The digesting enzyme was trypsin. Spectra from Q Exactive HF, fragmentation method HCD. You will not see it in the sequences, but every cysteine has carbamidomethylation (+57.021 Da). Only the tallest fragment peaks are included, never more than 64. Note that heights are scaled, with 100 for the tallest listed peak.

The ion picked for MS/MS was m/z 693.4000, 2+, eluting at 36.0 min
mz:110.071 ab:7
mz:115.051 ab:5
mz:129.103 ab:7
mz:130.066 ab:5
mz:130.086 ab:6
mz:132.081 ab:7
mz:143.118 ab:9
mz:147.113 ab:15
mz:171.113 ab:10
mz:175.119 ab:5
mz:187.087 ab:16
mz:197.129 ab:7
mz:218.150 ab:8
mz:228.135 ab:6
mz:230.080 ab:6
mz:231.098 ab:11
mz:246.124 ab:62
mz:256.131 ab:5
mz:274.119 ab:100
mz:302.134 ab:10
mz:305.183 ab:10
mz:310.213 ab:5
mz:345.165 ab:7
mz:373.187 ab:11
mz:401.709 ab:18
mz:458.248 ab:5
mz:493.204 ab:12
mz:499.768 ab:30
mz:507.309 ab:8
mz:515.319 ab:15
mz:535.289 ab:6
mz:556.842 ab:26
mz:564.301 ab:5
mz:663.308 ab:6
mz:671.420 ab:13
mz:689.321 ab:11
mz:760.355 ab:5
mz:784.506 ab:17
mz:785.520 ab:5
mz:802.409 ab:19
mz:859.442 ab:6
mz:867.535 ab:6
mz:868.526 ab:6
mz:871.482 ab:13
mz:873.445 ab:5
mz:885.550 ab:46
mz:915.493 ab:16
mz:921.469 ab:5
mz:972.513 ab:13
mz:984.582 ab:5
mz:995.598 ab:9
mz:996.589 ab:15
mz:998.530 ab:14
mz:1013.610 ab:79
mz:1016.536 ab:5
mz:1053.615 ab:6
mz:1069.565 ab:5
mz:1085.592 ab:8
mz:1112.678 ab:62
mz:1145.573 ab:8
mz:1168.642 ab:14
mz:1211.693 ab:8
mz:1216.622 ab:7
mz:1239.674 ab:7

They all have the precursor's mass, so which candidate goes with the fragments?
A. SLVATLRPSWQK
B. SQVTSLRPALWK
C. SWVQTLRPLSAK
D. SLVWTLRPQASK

C fits best.

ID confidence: high
Assignments: y1 +K (147.11); y2 +A (218.15); y3 +S (305.18); y5 +PL (515.32); y6 +R (671.42); y7 +L (784.51); y8 +T (885.55); y9 +Q (1013.61); y9++ (507.31); y10 +V (1112.68); y10++ (556.84); b2 +SW (274.12); b3 +V (373.19); b7 (871.48); b10 +PLS (1168.64); b11 +A (1239.67); y1-H2O (129.10); y1-NH3 (130.09); y8-H2O (867.54); y8-NH3 (868.53); y9-H2O (995.60); y9-NH3 (996.59); a2 (246.12); a11 (1211.69); internal-VQ (228.14)